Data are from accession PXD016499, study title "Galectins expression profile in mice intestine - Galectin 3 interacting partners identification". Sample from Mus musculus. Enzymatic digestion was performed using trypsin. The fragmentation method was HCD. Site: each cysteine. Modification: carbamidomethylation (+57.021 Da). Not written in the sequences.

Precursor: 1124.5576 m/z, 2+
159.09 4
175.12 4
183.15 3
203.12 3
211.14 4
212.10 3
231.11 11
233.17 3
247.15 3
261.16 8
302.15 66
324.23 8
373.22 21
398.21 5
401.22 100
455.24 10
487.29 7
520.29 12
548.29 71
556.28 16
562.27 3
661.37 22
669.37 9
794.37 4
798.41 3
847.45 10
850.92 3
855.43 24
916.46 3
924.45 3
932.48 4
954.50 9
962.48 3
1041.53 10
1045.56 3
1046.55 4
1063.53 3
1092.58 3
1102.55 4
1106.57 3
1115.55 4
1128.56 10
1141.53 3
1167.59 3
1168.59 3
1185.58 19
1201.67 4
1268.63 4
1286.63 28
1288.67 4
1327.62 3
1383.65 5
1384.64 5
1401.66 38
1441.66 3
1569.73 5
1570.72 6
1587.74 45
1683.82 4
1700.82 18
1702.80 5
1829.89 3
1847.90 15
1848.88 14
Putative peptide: (+26.02)-FGAVFLWDTGSSVGEITGHNK (0.90)
PTMs: an acetaldehyde adduct on the N-terminus
Matched intensity: 87%
Protein's organism: Mus musculus
Order taken from the database: F1-G2, N20-K21
Interpreted peaks: 159.09 W immonium, 203.12 a2, 231.11 b2, 247.15 internal VF, 261.16 y2, 302.15 b3, 373.22 a4, 398.21 y3, 401.22 b4, 455.24 y4, 520.29 a5, 548.29 b5, 556.28 y5, 661.37 b6, 669.37 y6, 794.37 y15++, 798.41 y7, 847.45 b7, 850.92 y16++, 855.43 y8, 924.45 y17++, 954.50 y9, 962.48 b8, 1041.53 y10, 1063.53 b9, 1102.55 b10-H2O, 1115.55 p-H2O++, 1128.56 y11, 1167.59 y12-H2O, 1168.59 y12-H2O 13C, 1185.58 y12, 1268.63 y13-H2O, 1286.63 y13, 1383.65 y14-H2O, 1384.64 y14-NH3, 1401.66 y14, 1569.73 y15-H2O, 1570.72 y15-NH3, 1587.74 y15, 1700.82 y16, 1829.89 y17-H2O, 1847.90 y17